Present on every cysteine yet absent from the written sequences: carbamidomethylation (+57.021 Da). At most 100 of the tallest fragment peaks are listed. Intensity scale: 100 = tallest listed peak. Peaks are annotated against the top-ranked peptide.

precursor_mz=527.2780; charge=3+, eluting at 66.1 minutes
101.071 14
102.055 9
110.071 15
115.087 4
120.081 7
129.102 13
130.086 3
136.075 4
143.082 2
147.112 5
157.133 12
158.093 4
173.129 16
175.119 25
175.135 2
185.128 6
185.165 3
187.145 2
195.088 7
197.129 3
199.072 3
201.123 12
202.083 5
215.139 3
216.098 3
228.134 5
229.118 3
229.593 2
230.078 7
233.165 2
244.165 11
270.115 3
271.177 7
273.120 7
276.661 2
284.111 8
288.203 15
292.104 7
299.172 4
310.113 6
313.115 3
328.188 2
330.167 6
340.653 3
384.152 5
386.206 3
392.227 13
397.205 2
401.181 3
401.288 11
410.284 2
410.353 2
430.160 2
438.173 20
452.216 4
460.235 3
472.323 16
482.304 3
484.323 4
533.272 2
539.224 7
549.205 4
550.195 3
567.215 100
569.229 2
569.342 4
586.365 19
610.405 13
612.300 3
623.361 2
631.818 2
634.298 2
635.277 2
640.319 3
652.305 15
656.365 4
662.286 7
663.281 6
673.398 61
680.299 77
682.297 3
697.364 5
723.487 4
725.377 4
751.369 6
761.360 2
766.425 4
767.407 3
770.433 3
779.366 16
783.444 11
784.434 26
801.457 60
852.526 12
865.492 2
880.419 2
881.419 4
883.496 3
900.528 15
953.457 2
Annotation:
175.119  y1
288.203  y2
401.288  y3
472.323  y4
586.365  y5
673.398  y6
801.457  y7
900.528  y8
195.088  b2
310.113  b3
438.173  b4
567.215  b5
284.111  b5^2
680.299  b6
340.653  b6^2
779.366  b7
158.093  y1-NH3
271.177  y2-NH3
569.342  y5-NH3
656.365  y6-NH3
783.444  y7-H2O
784.434  y7-NH3
392.227  y7-H2O^2
883.496  y8-NH3
292.104  b3-H2O
549.205  b5-H2O
662.286  b6-H2O
761.360  b7-H2O
539.224  a5
652.305  a6
751.369  a7
157.133  internal AI-CO
185.128  internal AI
202.083  internal SN
216.098  internal QS
228.134  internal VQ
273.120  internal SNA
299.172  internal NAI
386.206  internal SNAI
430.160  internal GDQE
101.071  imm(Q)
102.055  imm(E)
110.071  imm(H)
Leading candidate: HGDQELVQSNAILR, 99%
Modifications: none
Matched intensity: 73%
Observed mass: 1578.812 Da
Residues whose order the peaks leave open: H1-G2

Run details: Taxon: Dreissena rostriformis bugensis. Sample conditions: material: digestive gland. The peptides result from digestion with trypsin. Mass spectrometer used: Q Exactive HF-X.